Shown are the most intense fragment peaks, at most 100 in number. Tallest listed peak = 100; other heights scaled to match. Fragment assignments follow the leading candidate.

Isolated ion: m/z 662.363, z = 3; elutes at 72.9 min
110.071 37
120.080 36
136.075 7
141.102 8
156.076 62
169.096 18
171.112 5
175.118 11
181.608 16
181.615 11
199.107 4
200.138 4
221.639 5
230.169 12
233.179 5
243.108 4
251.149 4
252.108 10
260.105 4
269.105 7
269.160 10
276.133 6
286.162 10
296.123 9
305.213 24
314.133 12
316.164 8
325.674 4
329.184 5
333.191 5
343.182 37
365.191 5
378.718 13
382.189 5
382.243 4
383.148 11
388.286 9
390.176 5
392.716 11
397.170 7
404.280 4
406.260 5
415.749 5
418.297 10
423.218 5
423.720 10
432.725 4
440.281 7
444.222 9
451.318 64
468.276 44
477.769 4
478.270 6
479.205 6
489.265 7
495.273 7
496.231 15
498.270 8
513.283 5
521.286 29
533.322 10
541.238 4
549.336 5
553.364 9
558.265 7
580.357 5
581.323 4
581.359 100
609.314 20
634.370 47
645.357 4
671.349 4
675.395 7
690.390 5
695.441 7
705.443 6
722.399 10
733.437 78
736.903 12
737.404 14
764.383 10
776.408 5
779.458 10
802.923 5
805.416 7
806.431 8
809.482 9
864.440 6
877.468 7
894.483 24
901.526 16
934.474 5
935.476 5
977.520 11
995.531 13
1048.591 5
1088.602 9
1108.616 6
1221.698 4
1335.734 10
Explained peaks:
m/z 156.076: y1
m/z 269.160: y2
m/z 382.243: y3
m/z 513.283: y4
m/z 325.674: y5²⁺
m/z 764.383: y6
m/z 877.468: y7
m/z 468.276: b1
m/z 581.359: b2
m/z 779.458: b4
m/z 894.483: b5
m/z 995.531: b6
m/z 1108.616: b7
m/z 1221.698: b8
m/z 1335.734: b9
m/z 736.903: b10²⁺
m/z 251.149: y2-H2O
m/z 495.273: y4-H2O
m/z 977.520: b6-H2O
m/z 440.281: a1
m/z 553.364: a2
m/z 296.123: int PTD-H2O
m/z 314.133: int PTD
m/z 365.191: int LNH
m/z 382.189: int HML
m/z 383.148: int NHM
m/z 496.231: int LNHM
m/z 110.071: Imm-H
m/z 136.075: Imm-Y
m/z 305.213: tag ion
m/z 737.404: b10²⁺ M+1
Assignment: (+304.21)-YLPTDTLLNHMLIH
Confidence: 0.99
Modified residues: a TMTpro tag on the N-terminus | Monoisotopic mass: 1984.0777 Da | Organism: Homo sapiens | Neutral mass: 1984.067 Da | Termini: one end was not made by the enzyme | Order not fixed by the main ion series: P3-T4

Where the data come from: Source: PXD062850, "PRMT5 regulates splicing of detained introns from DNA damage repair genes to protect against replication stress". Species of origin: Homo sapiens. Sample details: material: Merkel cell carcinoma cells. Proteolysis was carried out with trypsin. Instrument used: Orbitrap Eclipse. Fragmentation used: HCD.